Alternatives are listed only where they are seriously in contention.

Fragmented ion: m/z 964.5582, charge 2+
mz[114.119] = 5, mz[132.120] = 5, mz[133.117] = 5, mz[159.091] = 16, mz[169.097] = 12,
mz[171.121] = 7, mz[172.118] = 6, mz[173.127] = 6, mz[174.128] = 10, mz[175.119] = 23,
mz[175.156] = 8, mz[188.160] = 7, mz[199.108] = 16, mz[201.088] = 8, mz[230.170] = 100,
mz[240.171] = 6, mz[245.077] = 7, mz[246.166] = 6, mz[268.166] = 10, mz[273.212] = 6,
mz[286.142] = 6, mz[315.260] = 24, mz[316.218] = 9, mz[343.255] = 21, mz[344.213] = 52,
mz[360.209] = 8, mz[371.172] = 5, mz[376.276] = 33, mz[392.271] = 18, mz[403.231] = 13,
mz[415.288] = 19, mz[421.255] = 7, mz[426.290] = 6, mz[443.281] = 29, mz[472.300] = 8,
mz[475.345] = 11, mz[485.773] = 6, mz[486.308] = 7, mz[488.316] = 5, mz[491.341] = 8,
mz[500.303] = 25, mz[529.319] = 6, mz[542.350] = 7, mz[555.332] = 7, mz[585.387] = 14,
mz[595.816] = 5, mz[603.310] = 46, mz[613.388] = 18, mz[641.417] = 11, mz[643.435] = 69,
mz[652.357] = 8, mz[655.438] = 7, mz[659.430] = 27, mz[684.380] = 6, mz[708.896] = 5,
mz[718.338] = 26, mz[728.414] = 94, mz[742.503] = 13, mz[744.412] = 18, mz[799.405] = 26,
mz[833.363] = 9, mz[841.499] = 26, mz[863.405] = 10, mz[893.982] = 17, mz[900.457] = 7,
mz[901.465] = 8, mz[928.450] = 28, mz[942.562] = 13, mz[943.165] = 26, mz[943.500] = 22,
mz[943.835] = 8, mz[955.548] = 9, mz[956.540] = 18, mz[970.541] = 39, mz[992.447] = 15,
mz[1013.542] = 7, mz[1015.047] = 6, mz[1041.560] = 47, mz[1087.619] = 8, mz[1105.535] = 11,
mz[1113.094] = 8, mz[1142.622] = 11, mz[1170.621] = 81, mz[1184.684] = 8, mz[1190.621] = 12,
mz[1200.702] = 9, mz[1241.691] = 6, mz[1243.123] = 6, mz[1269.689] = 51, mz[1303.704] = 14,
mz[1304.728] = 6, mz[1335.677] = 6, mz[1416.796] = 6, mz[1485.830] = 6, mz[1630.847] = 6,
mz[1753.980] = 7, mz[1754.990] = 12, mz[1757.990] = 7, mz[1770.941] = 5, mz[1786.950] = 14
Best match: [+229.1629]-NVGLDIEAEVP[+15.9949]AVK[+229.1629] (confidence 70%)
Identified fragments:
mz,ion
230.170,intact tag
286.142,int(GLD)
316.218,a1
344.213,b1
376.276,y1
415.288,a2
443.281,b2
475.345,y2
500.303,b3
613.388,b4
641.417,y4-H2O
659.430,y4
728.414,b5
841.499,b6
955.548,precursor-H2O 2+
970.541,b7
1087.619,y8
1142.622,a9
1170.621,b9
1200.702,y9
1241.691,a10
1269.689,b10
1485.830,y12

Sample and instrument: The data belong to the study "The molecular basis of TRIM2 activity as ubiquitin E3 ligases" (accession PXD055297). Species listed for the study: Homo sapiens and Mus musculus. Sample conditions: method: TMT isobaric labelling, high pH reversed-phase fractionation, nanoLC-MS/MS DDA; fraction: fraction 11. Protein cleavage by trypsin. Spectra were acquired by HCD fragmentation.